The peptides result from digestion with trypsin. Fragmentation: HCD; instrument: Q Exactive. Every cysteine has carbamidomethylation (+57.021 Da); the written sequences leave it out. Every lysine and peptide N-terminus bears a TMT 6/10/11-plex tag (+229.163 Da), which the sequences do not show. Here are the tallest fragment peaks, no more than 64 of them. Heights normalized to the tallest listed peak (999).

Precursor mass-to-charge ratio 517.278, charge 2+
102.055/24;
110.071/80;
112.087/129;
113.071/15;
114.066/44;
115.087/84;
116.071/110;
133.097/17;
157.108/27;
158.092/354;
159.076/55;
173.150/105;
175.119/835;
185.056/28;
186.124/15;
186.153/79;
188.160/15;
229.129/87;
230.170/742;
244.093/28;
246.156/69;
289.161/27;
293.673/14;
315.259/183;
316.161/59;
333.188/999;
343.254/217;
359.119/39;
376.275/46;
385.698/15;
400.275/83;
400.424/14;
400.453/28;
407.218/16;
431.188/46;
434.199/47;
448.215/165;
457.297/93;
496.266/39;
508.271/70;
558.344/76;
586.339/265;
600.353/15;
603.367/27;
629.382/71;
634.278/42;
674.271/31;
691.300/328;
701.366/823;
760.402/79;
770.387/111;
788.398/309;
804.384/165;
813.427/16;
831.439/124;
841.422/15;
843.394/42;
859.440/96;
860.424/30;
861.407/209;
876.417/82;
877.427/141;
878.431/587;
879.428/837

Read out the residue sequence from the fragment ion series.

Neutral mass 1032.541 Da (precursor m/z 517.278, 2+).

y ions: C-terminus first, starting mass water plus a proton (19.018):
y1 175.119: +156.101 = R
y2 246.156: +71.037 = A
y3 333.188: +87.032 = S
y4 448.215: +115.027 = D
y(n) 634.278: +186.063 = a gap, perhaps W, or A + D, or E + G
y(n) 691.300: +57.022 = G
Taking the last y ion from MH+ leaves 342.25 = L/I with the terminal +229.16

b series, read from the N-terminus, beginning at a proton (1.007):
b1 343.254: +342.247 = L/I with the terminal +229.16
b2 400.275: +57.021 = G
b3 457.297: +57.022 = G
b4 586.339: +129.042 = E
b5 701.366: +115.027 = D
b6 788.398: +87.032 = S
b7 859.440: +71.042 = A
Delta mass, final b ion to full peptide (MH+ minus water): 156.10 = R

LGGEDSAR is the matched peptide, and its calculated mass is 1032.540 Da. The steps do not tell L from I, so the letters chosen there are not shown by the ladders.

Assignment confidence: 0.99
Matched peaks: 102.055 Imm-E, 112.087 Imm-R-NH3, 157.108 y1-H2O, 158.092 y1-NH3, 159.076 SA internal, 175.119 y1, 229.129 y2-NH3, 230.170 cleaved tag, 244.093 GGE internal, 246.156 y2, 315.259 a1, 316.161 y3-NH3, 333.188 y3, 343.254 b1, 359.119 GGED internal, 400.275 b2, 431.188 y4-NH3, 448.215 y4, 457.297 b3, 508.271 p-H2O²⁺, 558.344 a4, 586.339 b4, 634.278 y6, 674.271 y7-NH3, 691.300 y7, 701.366 b5, 760.402 a6, 770.387 b6-H2O, 788.398 b6, 831.439 a7, 841.422 b7-H2O, 859.440 b7